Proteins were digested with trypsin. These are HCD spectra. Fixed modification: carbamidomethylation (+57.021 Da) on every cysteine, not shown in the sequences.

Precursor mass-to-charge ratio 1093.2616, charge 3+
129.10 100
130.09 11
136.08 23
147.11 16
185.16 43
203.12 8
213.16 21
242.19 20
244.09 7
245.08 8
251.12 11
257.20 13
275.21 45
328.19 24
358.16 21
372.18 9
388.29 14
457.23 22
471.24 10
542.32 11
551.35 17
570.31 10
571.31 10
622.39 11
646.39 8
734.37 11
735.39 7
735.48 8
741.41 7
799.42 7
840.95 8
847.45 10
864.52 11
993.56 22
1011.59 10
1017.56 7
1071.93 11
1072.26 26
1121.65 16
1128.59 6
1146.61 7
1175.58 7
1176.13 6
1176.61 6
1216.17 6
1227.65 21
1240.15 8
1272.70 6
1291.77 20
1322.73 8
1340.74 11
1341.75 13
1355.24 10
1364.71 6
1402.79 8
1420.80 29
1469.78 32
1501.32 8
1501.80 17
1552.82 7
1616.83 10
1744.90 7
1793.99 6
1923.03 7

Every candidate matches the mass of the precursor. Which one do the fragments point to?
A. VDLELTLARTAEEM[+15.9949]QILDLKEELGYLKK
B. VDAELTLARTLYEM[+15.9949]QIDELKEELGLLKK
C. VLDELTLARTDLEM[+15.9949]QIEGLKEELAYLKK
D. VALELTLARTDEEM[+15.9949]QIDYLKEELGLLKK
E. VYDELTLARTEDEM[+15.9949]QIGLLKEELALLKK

The peptide is VLDELTLARTDLEM[+15.9949]QIEGLKEELAYLKK (C). Ion matches (b and y): 8 for A, 3 for B, 22 for C, 3 for D and 3 for E.

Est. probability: 0.99
Marked peaks: {"y1 +K": 147.11, "y2 +K": 275.21, "y3 +L": 388.29, "y4 +Y": 551.35, "y5 +A": 622.39, "y6 +L": 735.48, "y7 +E": 864.52, "y8 +E": 993.56, "y9 +K": 1121.65, "y11 +GL": 1291.77, "y11++": 646.39, "y12 +E": 1420.80, "b2 +VL": 213.16, "b3 +D": 328.19, "b4 +E": 457.23, "b5 +L": 570.31, "b9": 1011.59, "b11 +TD": 1227.65, "b12 +L": 1340.74, "b13 +E": 1469.78, "b13++": 735.39, "b14 +M[+15.9949]": 1616.83, "y1-H2O": 129.10, "y1-NH3": 130.09, "y2-H2O": 257.20, "y12-H2O": 1402.79, "b12-H2O": 1322.73, "b14-CH4SO": 1552.82, "a2": 185.16, "a5": 542.32, "precursor-CH4SO+++": 1071.93, "int LK": 242.19, "int DE": 245.08, "int LDE": 358.16, "int EEL": 372.18, "int LDEL": 471.24, "imm. Y": 136.08, "precursor-CH4SO+++ isotope": 1072.26, "b12 isotope": 1341.75}